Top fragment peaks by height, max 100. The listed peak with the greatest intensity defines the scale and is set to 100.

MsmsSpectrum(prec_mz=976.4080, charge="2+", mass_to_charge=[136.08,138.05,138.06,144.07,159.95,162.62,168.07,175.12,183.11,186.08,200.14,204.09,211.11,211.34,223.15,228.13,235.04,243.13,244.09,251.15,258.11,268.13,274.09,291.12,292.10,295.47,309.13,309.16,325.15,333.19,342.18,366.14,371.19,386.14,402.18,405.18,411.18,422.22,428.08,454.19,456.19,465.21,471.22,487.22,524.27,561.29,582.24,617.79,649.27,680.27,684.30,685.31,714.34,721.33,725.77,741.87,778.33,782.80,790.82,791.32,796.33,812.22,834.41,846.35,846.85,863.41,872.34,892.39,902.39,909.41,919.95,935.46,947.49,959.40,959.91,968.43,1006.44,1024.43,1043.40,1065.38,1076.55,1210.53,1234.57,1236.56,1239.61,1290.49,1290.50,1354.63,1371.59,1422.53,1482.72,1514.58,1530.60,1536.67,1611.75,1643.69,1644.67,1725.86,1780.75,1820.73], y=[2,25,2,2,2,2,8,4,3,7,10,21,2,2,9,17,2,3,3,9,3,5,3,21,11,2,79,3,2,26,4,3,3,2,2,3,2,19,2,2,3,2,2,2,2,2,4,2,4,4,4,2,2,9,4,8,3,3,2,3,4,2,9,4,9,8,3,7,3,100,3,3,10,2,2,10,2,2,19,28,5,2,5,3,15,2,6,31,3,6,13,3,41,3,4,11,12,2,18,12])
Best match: NGHIC[+57.0215]C[+57.0215]SVDPQC[+57.0215]LQEL + a sodium ion in place of a proton (+21.982 Da) (site open), probable, 90%
Source protein: Protein kinase C-binding protein NELL2 (NELL2, Q99435) | Protein positions: 801-816 | Organism: Homo sapiens
Peak identities: [(223.15, "internal-HI-CO"), (251.15, "internal-HI"), (291.12, "b3-H2O"), (292.10, "b3-NH3"), (309.13, "b3"), (402.18, "internal-QC[+57.0215]L"), (405.18, "b4-NH3"), (411.18, "y3"), (422.22, "b4"), (524.27, "y4"), (582.24, "b5"), (684.30, "y5"), (892.39, "y7-NH3"), (909.41, "y7"), (1006.44, "y8-H2O"), (1024.43, "y8"), (1043.40, "b9"), (1210.53, "y10"), (1530.60, "y12"), (1643.69, "y13"), (1780.75, "y14"), (1820.73, "b15")]

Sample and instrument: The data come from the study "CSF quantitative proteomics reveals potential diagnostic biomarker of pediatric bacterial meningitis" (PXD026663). The sample analysed here came from Homo sapiens. Label-free proteomics of cerebrospinal fluid from children with bacterial meningitis, viral meningitis and non-infected hospital controls. The aim is to find proteins that distinguish bacterial meningitis from the other groups as diagnostic biomarkers. Experimental condition: material: cerebrospinal fluid. Protein cleavage by trypsin. The instrument used was Q Exactive. Note that fragments of known charge are reported as if singly charged.